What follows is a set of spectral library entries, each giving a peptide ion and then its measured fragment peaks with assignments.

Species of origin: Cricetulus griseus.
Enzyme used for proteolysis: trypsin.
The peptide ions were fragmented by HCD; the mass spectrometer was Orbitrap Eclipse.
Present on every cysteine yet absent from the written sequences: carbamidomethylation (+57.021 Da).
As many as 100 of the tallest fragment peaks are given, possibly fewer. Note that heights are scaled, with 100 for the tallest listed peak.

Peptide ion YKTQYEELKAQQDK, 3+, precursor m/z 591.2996
159.076 -- 47,
173.091 -- 8,
175.119 -- 13,
185.093 -- 7,
195.077 -- 7,
197.128 -- 5,
212.103 -- 6,
230.114 -- 48,
239.097 -- 7,
244.165 -- 14,
247.142 -- 8,
258.144 -- 6,
260.197 -- 15,
262.143 -- 7 [y_2],
267.145 -- 7,
275.139 -- 10 [b_2-NH3],
285.157 -- 5,
292.165 -- 38 [b_2],
293.116 -- 7,
295.143 -- 8,
299.134 -- 7,
313.152 -- 6,
320.126 -- 5,
348.643 -- 5,
359.199 -- 11 [y_6^2],
368.155 -- 6,
372.187 -- 7 [y_3-H2O],
373.170 -- 5 [y_3-NH3],
387.226 -- 13,
390.194 -- 6 [y_3],
396.231 -- 7,
396.721 -- 5,
397.175 -- 9,
404.194 -- 7,
412.218 -- 5,
415.739 -- 13 [y_7^2],
422.156 -- 7 [internal YEE],
436.232 -- 6,
446.164 -- 5,
452.746 -- 6,
461.749 -- 10,
488.231 -- 6,
501.230 -- 5 [y_4-NH3],
518.281 -- 5,
522.216 -- 6 [internal TQYE],
527.255 -- 7,
531.273 -- 13,
536.943 -- 25 [y_13^3],
539.781 -- 5,
564.227 -- 6,
573.311 -- 7,
574.264 -- 14,
582.297 -- 9,
582.767 -- 52,
585.301 -- 13 [parent-H2O^3],
585.630 -- 29 [parent-NH3^3],
586.566 -- 9,
586.806 -- 9,
589.290 -- 55 [y_5],
626.307 -- 11 [y_10^2],
665.272 -- 34,
681.341 -- 10 [y_11-H2O^2],
681.829 -- 18 [y_11-NH3^2],
690.346 -- 15 [y_11^2],
690.839 -- 7,
714.337 -- 7,
717.390 -- 26 [y_6],
731.860 -- 15 [y_12-H2O^2],
732.361 -- 26 [y_12-NH3^2],
740.867 -- 100 [y_12^2],
742.359 -- 8,
778.356 -- 19,
787.389 -- 12,
791.431 -- 5,
796.375 -- 5,
804.909 -- 23 [y_13^2],
810.380 -- 11,
813.382 -- 8 [b_6],
830.472 -- 14 [y_7],
865.385 -- 26,
866.401 -- 14,
871.441 -- 39,
884.458 -- 8,
894.488 -- 6,
908.435 -- 8,
922.488 -- 21,
923.504 -- 9,
924.406 -- 9 [b_7-H2O],
939.436 -- 9,
942.449 -- 7,
952.427 -- 26,
959.513 -- 16 [y_8],
1007.593 -- 7,
1010.539 -- 6,
1023.460 -- 8,
1035.579 -- 7,
1055.492 -- 7 [b_8],
1080.486 -- 6,
1088.554 -- 17 [y_9],
1251.625 -- 23 [y_10]
Confidence: 99%

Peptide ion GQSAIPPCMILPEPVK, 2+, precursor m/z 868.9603
157.134 -- 3,
159.076 -- 2 [internal SA],
169.061 -- 3 [b_2-NH3],
174.160 -- 3,
183.112 -- 5,
186.087 -- 9 [b_2],
187.143 -- 10,
197.129 -- 2 [internal PV],
198.088 -- 2 [internal QS-H2O],
212.103 -- 4,
215.139 -- 13,
216.098 -- 3 [internal QS],
227.066 -- 2,
228.134 -- 6,
230.112 -- 2,
231.062 -- 3,
242.114 -- 3,
244.093 -- 3,
254.148 -- 9 [internal SAI-H2O],
255.107 -- 9 [b_3-H2O],
272.161 -- 6 [internal SAI],
273.119 -- 6 [b_3],
286.176 -- 4,
298.150 -- 4,
299.171 -- 5,
301.187 -- 18,
309.119 -- 5,
311.173 -- 3,
326.145 -- 23 [b_4-H2O],
327.138 -- 3,
341.183 -- 2,
343.235 -- 7 [y_3],
344.156 -- 18 [b_4],
346.207 -- 3,
355.199 -- 3,
360.103 -- 6,
394.211 -- 4,
411.233 -- 3,
412.219 -- 6,
416.212 -- 6,
422.207 -- 4,
429.248 -- 11 [a_5],
439.232 -- 5 [b_5-H2O],
440.218 -- 4 [b_5-NH3],
457.241 -- 10 [b_5],
475.325 -- 2,
529.299 -- 3,
569.325 -- 10 [y_5],
592.315 -- 5 [y_10^2],
599.269 -- 5 [internal PPCMI],
640.839 -- 55 [y_11^2],
641.475 -- 2,
642.375 -- 5,
682.411 -- 4 [y_6],
712.347 -- 15 [internal PPCMIL],
741.466 -- 2,
821.427 -- 2,
824.403 -- 2,
829.414 -- 2,
839.437 -- 2,
841.440 -- 3,
851.467 -- 4,
860.437 -- 3 [parent-NH3^2],
860.911 -- 2,
902.413 -- 3,
924.516 -- 3,
926.531 -- 2 [y_8],
928.466 -- 2,
937.518 -- 3,
938.445 -- 9,
953.521 -- 2,
994.505 -- 3,
1030.479 -- 2,
1044.571 -- 3,
1058.602 -- 2,
1063.502 -- 3,
1086.553 -- 2 [y_9],
1115.628 -- 10,
1116.627 -- 12,
1134.551 -- 3,
1135.579 -- 4,
1152.579 -- 4,
1180.651 -- 6,
1183.612 -- 8 [y_10],
1184.640 -- 4,
1193.533 -- 3,
1237.669 -- 5,
1262.645 -- 2 [y_11-H2O],
1264.630 -- 2,
1278.606 -- 3,
1280.671 -- 100 [y_11],
1281.061 -- 4,
1294.709 -- 10,
1295.693 -- 5,
1365.732 -- 5,
1393.736 -- 4 [y_12],
1435.748 -- 3,
1452.769 -- 4,
1522.793 -- 3,
1523.790 -- 6
Confidence: 90%

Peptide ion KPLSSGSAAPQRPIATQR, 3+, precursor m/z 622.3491
165.138 -- 3,
175.120 -- 9 [y_1],
181.133 -- 2,
183.149 -- 15 [internal PL-CO],
185.092 -- 2,
200.140 -- 2,
203.102 -- 2,
208.144 -- 1 [b_2-H2O],
209.128 -- 3 [b_2-NH3],
211.144 -- 9 [internal PL],
212.099 -- 1,
216.099 -- 1 [internal GSA],
226.122 -- 2,
226.154 -- 11 [b_2],
239.114 -- 1,
256.128 -- 1,
298.175 -- 4 [internal PLS],
304.202 -- 3,
321.227 -- 10 [b_3-H2O],
339.238 -- 6 [b_3],
365.190 -- 1,
367.198 -- 1,
389.168 -- 1,
408.259 -- 2 [b_4-H2O],
426.271 -- 3 [b_4],
474.592 -- 1,
475.254 -- 1,
503.592 -- 1,
508.762 -- 1,
525.295 -- 3 [y_9-NH3^2],
526.686 -- 1,
533.808 -- 4 [y_9^2],
544.220 -- 1,
567.975 -- 2,
569.335 -- 1,
573.650 -- 5,
579.650 -- 27 [y_17^3],
584.815 -- 4,
590.234 -- 1,
590.826 -- 2 [b_12^2],
591.318 -- 1,
604.322 -- 1,
604.847 -- 2 [y_11^2],
605.342 -- 3,
607.681 -- 1,
610.342 -- 3,
610.675 -- 5,
613.314 -- 4,
613.810 -- 7,
614.303 -- 4,
616.345 -- 38 [parent-H2O^3],
616.475 -- 1,
616.542 -- 2,
616.677 -- 72 [parent-NH3^3],
616.810 -- 2,
628.339 -- 11,
648.361 -- 4 [y_12^2],
671.335 -- 1,
673.360 -- 2,
676.870 -- 14 [y_13^2],
685.397 -- 9 [y_6],
720.386 -- 25 [y_14^2],
728.391 -- 2 [b_8],
739.381 -- 1,
741.895 -- 1,
754.905 -- 3 [y_15-H2O^2],
755.388 -- 4 [y_15-NH3^2],
763.756 -- 1,
763.903 -- 80 [y_15^2],
781.941 -- 1 [b_16^2],
782.427 -- 2,
788.393 -- 1,
799.430 -- 4 [b_9],
811.439 -- 2 [y_16-H2O^2],
820.444 -- 52 [y_16^2],
821.142 -- 2,
824.461 -- 1,
825.462 -- 1,
838.955 -- 1,
839.466 -- 1,
845.964 -- 2 [b_17^2],
846.469 -- 3 [b_17^2 isotope],
847.980 -- 1,
857.452 -- 4,
859.969 -- 4 [y_17-H2O^2],
860.464 -- 4 [y_17-NH3^2],
862.461 -- 1,
868.790 -- 1,
868.972 -- 100 [y_17^2],
870.189 -- 2,
882.968 -- 1,
929.493 -- 2,
972.467 -- 4,
1016.510 -- 2,
1043.501 -- 6,
1049.604 -- 5,
1050.590 -- 2,
1052.558 -- 1,
1142.929 -- 1,
1465.774 -- 1
Confidence: 99%

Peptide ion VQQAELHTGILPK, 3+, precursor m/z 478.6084
155.081 -- 8,
159.075 -- 12,
173.091 -- 22,
175.119 -- 10,
183.149 -- 100,
185.130 -- 6,
187.144 -- 16,
188.395 -- 6,
194.081 -- 6,
200.140 -- 7 [a_2],
201.087 -- 16,
211.108 -- 20 [b_2-NH3],
211.144 -- 32,
215.139 -- 8,
226.155 -- 18 [y_2-H2O],
228.134 -- 40 [b_2],
228.158 -- 6,
232.112 -- 7,
234.143 -- 8,
240.098 -- 7,
244.165 -- 100 [y_2],
258.144 -- 13,
276.156 -- 20,
282.181 -- 15,
301.114 -- 10,
323.626 -- 6,
357.249 -- 9 [y_3],
383.233 -- 8 [y_7^2],
391.182 -- 13,
402.234 -- 11,
439.583 -- 19,
490.246 -- 12,
495.289 -- 13 [y_9-H2O^2],
504.298 -- 7 [y_9^2],
522.296 -- 10,
523.287 -- 9,
539.815 -- 25 [y_10^2],
543.310 -- 28,
594.837 -- 31 [y_11-H2O^2],
595.338 -- 35 [y_11-NH3^2],
603.330 -- 11,
603.847 -- 8 [y_11^2],
604.346 -- 11 [y_11^2 isotope],
609.816 -- 14,
610.790 -- 10,
628.403 -- 17 [y_6],
650.363 -- 10,
658.866 -- 12 [y_12-H2O^2],
659.367 -- 30 [y_12-NH3^2],
661.314 -- 22,
674.364 -- 14,
745.405 -- 86,
757.389 -- 32,
765.463 -- 20 [y_7],
819.349 -- 10,
833.414 -- 12,
844.413 -- 8,
850.448 -- 7,
858.492 -- 24,
903.449 -- 7,
920.394 -- 13,
946.499 -- 12,
1007.581 -- 10 [y_9],
1074.558 -- 17,
1078.604 -- 10,
1079.635 -- 8
Confidence: 99%

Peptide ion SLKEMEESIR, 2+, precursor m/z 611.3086
129.090 -- 2,
129.102 -- 57,
136.075 -- 6,
143.117 -- 5,
147.112 -- 4,
153.102 -- 3,
155.080 -- 2,
156.075 -- 2,
158.092 -- 2 [y_1-NH3],
171.112 -- 11,
173.128 -- 23 [a_2],
175.118 -- 11 [y_1],
181.096 -- 3,
185.163 -- 2,
199.106 -- 5,
201.122 -- 6 [b_2],
202.083 -- 2,
213.086 -- 2,
213.123 -- 2,
221.084 -- 2,
223.107 -- 29,
233.163 -- 2,
235.107 -- 2,
239.092 -- 2,
240.133 -- 2,
242.112 -- 2,
242.185 -- 2,
251.102 -- 21,
258.109 -- 2,
258.144 -- 3,
261.158 -- 2,
262.082 -- 2,
262.149 -- 3,
297.154 -- 2,
304.125 -- 2,
306.144 -- 3,
349.181 -- 8,
351.130 -- 4,
352.146 -- 6,
355.070 -- 7,
356.069 -- 10,
375.231 -- 3 [y_3],
386.700 -- 15,
388.117 -- 9,
403.188 -- 2,
405.191 -- 2,
405.681 -- 2,
435.227 -- 100,
435.657 -- 2,
453.704 -- 5,
454.211 -- 4,
458.255 -- 6 [b_4],
460.211 -- 2,
476.737 -- 7,
477.244 -- 17,
485.745 -- 6,
502.241 -- 3 [y_8-H2O^2],
502.736 -- 4 [y_8-NH3^2],
504.265 -- 5,
511.252 -- 33 [y_8^2],
516.176 -- 3,
518.802 -- 2,
541.249 -- 2,
560.313 -- 11,
561.303 -- 5,
567.785 -- 3 [y_9^2],
569.296 -- 4,
576.306 -- 9,
579.269 -- 2,
593.272 -- 3,
594.335 -- 2,
601.781 -- 4,
602.292 -- 7,
603.286 -- 2,
633.321 -- 8 [y_5],
645.214 -- 4,
662.298 -- 2,
675.335 -- 6,
705.339 -- 6,
712.309 -- 2,
764.357 -- 27 [y_6],
765.350 -- 6,
769.408 -- 2,
772.393 -- 38,
809.356 -- 6,
816.372 -- 2,
833.408 -- 6,
834.401 -- 3,
852.412 -- 2,
869.446 -- 41,
871.436 -- 4,
875.384 -- 4 [y_7-H2O],
893.400 -- 41 [y_7],
895.422 -- 2,
907.423 -- 2,
946.434 -- 2,
970.502 -- 8,
971.483 -- 5,
1021.495 -- 15 [y_8],
1050.460 -- 2
Confidence: 99%